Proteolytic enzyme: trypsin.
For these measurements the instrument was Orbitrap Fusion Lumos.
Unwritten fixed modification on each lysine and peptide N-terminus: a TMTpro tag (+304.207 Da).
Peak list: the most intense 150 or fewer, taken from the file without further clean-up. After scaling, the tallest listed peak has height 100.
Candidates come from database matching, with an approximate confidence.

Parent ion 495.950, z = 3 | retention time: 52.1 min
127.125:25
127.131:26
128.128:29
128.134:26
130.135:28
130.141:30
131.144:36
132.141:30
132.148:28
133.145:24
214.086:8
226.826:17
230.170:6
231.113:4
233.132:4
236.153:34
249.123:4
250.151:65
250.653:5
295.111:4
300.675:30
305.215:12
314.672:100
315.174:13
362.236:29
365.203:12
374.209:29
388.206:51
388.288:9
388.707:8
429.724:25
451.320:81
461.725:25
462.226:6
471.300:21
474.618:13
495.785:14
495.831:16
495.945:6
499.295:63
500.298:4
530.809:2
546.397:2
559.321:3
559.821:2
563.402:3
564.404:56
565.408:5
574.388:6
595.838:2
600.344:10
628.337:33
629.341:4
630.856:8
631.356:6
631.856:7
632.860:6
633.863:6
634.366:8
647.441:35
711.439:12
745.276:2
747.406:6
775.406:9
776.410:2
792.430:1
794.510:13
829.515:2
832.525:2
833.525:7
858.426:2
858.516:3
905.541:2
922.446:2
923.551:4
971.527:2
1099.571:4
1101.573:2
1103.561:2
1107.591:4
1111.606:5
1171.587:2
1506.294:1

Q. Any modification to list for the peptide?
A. Yes, the peptide has oxidation on M5.

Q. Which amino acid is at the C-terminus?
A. K, that is, lysine.

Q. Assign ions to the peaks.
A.
451.320  y1 +K
564.404  y2 +L
711.439  y3 +M[Oxidation]
858.516  y4 +F
362.236  b1 +G
499.295  b2 +H
250.151  b2^2
628.337  b3 +E
314.672  b3^2
775.406  b4 +F
388.206  b4^2
922.446  b5 +M[Oxidation]
461.725  b5^2
546.397  y2-18
647.441  y3-64
794.510  y4-64
923.551  y5-64
1107.591  y6-17
971.527  b6-64
471.300  a2
600.344  a3
747.406  a4
474.618  prec-64^3
295.111  FM[Oxidation] internal
305.215  intact tag
127.125  reporter
127.131  reporter
128.128  reporter
128.134  reporter
130.135  reporter
130.141  reporter
131.144  reporter
132.141  reporter
132.148  reporter
133.145  reporter
250.653  b2^2+i
315.174  b3^2+i
388.707  b4^2+i
462.226  b5^2+i
500.298  b2+i
565.408  y2+i
629.341  b3+i
776.410  b4+i

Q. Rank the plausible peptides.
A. GHEFM[Oxidation]LK (0.99)

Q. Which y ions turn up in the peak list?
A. y1, y2, y3 and y4.

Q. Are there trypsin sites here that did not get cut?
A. Zero missed sites.

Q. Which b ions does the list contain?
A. b1, b2, b3, b4 and b5.